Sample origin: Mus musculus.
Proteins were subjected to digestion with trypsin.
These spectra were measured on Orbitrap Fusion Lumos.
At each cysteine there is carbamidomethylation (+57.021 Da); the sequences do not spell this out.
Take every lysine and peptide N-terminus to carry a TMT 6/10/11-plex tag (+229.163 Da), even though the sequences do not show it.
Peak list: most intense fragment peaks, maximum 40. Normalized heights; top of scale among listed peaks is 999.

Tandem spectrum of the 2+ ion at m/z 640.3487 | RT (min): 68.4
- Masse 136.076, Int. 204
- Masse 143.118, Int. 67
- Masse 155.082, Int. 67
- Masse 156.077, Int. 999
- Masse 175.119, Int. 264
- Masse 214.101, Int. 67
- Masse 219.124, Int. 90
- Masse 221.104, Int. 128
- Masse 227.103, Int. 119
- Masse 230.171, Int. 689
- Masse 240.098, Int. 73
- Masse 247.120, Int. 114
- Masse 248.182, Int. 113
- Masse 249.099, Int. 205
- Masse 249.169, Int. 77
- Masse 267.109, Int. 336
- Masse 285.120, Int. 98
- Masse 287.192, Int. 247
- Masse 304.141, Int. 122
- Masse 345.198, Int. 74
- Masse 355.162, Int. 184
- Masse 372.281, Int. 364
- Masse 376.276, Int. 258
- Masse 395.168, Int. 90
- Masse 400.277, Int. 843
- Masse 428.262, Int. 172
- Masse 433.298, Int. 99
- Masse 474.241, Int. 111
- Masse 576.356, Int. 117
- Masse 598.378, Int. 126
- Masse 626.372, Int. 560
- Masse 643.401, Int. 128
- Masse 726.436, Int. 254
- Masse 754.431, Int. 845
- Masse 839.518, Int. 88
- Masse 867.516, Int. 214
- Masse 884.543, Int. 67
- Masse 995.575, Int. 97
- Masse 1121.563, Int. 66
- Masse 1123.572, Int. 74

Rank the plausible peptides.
{"GLPEQLQEH": "firm, 99%"}

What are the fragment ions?
mz,ion
156.08,y1
227.10,internal PE
230.17,whole tag
267.11,y2-H2O
285.12,y2
287.19,b1
355.16,internal PEQ
372.28,a2
395.17,y3-H2O
400.28,b2
598.38,a4
626.37,b4
726.44,a5
754.43,b5
839.52,a6
867.52,b6
995.58,b7

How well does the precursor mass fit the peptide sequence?
Theory gives m/z 640.3458; the error is then +4.5 ppm.

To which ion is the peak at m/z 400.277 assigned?
Ion: b2. m/z: 400.277. Corresponds to the first 2 residues (GL), charge 1+.

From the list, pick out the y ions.
y1 and y2.

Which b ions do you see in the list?
b1, b2, b4, b5, b6 and b7.